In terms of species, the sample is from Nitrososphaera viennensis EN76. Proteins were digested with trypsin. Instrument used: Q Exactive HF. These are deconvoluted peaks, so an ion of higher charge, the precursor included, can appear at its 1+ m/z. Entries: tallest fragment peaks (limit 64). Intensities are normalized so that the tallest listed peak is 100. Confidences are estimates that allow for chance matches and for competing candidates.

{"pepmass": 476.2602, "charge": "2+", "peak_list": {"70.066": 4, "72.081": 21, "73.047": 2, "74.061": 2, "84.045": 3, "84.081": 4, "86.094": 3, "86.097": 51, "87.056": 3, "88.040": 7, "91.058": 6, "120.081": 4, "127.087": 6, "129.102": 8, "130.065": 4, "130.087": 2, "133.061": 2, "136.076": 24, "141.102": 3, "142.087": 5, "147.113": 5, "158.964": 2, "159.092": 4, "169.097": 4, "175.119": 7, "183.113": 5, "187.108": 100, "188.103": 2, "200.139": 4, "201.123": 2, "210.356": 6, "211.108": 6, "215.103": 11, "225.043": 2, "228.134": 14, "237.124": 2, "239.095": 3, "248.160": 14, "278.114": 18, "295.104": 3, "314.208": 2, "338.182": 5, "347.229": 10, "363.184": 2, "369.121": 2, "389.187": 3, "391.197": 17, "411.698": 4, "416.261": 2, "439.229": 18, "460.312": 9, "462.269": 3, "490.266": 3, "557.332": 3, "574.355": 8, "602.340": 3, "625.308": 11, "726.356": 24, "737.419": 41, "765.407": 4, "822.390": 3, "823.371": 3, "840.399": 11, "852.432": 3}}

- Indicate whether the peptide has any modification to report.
  Negative.

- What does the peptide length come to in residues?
  It has 8 residues.

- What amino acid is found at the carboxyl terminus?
  Lysine, symbol K.

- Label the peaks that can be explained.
  147.11 y1; 248.16 y2; 347.23 y3; 460.31 y4; 574.36 y5; 737.42 y6; 215.10 b2; 129.10 y1-H2O; 130.09 y1-NH3; 557.33 y5-NH3; 88.04 a1; 187.11 a2; 183.11 internal-VT-H2O; 200.14 internal-NL-CO; 201.12 internal-VT; 228.13 internal-NL; 278.11 internal-YN; 314.21 internal-LVT; 391.20 internal-YNL; 490.27 internal-VYNL; 72.08 Imm-V; 74.06 Imm-T; 84.08 Imm-K-NH3; 86.10 Imm-L/I; 87.06 Imm-N; 136.08 Imm-Y

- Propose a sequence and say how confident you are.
  DVYNLVTK 0.99